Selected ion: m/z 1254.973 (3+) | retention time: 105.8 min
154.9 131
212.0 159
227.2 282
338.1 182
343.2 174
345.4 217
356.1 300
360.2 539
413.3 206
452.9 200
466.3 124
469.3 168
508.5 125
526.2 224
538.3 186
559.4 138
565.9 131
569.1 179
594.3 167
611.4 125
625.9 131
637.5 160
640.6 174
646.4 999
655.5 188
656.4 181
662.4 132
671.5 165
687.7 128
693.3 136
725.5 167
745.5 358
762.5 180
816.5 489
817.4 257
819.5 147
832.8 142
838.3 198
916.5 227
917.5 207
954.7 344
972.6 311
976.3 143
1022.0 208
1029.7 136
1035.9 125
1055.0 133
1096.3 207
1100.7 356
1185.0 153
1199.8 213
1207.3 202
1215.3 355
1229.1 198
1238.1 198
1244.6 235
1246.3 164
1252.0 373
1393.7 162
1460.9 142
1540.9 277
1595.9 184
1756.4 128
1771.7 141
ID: ILEIGIEPGILVNVNFPDC[+57.0215]EPEDVQGVAVSAQGQR (prob. 90%)
Mods: carbamidomethylation on C19
Elemental formula: C164H264N44O55S
Monoisotopic mass: 3761.8934 Da
Share of listed intensity explained: 40%
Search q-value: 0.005
From protein: 5'-nucleotidase SurE (surE, A9VY48)
Neutral mass: 3761.897 Da
Matched peaks: 227.2 (b2) | 343.2 (y3-NH3) | 356.1 (b3) | 360.2 (y3) | 469.3 (b4) | 526.2 (b5) | 559.4 (y5) | 611.4 (a6) | 646.4 (y6) | 745.5 (y7) | 816.5 (y8) | 817.4 (y8+i) | 972.6 (y10) | 1022.0 (y19²⁺) | 1100.7 (y11) | 1199.8 (y12) | 1460.9 (b14) | 1540.9 (y15)

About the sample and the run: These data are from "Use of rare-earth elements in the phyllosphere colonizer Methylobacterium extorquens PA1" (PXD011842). Sample origin: Methylorubrum extorquens PA1. Recorded for this sample: strain: PA1; material: bacterial cells. The digestion used trypsin. The spectra come from Orbitrap Fusion, and fragmentation was by HCD. Fragment tolerance: 0.5 m/z.